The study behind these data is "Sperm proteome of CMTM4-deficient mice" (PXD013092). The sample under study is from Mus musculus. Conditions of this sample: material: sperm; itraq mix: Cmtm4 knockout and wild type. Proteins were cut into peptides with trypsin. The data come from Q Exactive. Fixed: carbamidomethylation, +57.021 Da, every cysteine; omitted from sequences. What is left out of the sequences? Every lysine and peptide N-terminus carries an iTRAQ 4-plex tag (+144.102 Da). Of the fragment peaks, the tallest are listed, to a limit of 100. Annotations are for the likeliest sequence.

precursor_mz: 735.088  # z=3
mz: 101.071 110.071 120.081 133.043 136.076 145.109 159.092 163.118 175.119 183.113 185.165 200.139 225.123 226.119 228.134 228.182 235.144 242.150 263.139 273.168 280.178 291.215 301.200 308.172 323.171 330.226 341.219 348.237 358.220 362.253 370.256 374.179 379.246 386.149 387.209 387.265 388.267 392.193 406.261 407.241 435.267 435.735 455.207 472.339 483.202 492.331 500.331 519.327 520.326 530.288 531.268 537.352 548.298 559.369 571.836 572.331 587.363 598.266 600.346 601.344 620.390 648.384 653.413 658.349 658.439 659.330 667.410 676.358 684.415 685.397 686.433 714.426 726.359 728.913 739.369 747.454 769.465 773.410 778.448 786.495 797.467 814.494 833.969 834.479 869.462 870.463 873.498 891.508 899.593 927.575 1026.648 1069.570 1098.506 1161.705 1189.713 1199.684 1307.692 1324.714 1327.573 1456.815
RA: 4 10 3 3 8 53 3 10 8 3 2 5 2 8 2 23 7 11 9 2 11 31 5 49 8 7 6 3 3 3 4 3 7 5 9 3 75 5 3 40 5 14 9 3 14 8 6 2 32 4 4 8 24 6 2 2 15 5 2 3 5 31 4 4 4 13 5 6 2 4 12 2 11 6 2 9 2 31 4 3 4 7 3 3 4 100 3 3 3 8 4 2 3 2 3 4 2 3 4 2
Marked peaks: y1 (291.215), y2 (388.267), y3 (548.298), y4 (676.358), y5 (773.410), y5^2 (387.209), y6 (870.463), y6^2 (435.735), y7^2 (571.836), y8 (1199.684), y8^2 (600.346), y10^2 (685.397), y11 (1456.815), y11^2 (728.913), y12^2 (778.448), b1 (308.172), b2 (407.241), b3 (520.326), b4 (648.384), b5 (747.454), b6 (834.479), b7 (891.508), b10^2 (667.410), y2-H2O (370.256), y3-H2O (530.288), y3-NH3 (531.268), y4-H2O (658.349), y4-NH3 (659.330), y13-NH3^2 (833.969), b7-H2O (873.498), a1 (280.178), a2 (379.246), a3 (492.331), a4 (620.390), int(QV-CO) (200.139), int(PQ) (226.119), int(QV) (228.134), int(LQ) (242.150), int(PPQ) (323.171), int(GK) (330.226), int(VLQ) (341.219), int(PQC) (386.149), int(PPQC) (483.202), int(GLGK) (500.331), immonium Q (101.071), immonium C(cam) (133.043), immonium Y (136.076), intact tag (145.109)
ID: YVLQVSGLGKPPQCPK
Conf.: 0.99
Alternatives: none found
Formula: C92[13C]9H167N24[15N]3O25S; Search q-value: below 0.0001; Taxon: Mus musculus; Measured neutral mass: 2202.242 Da; Stretches of unproven order: none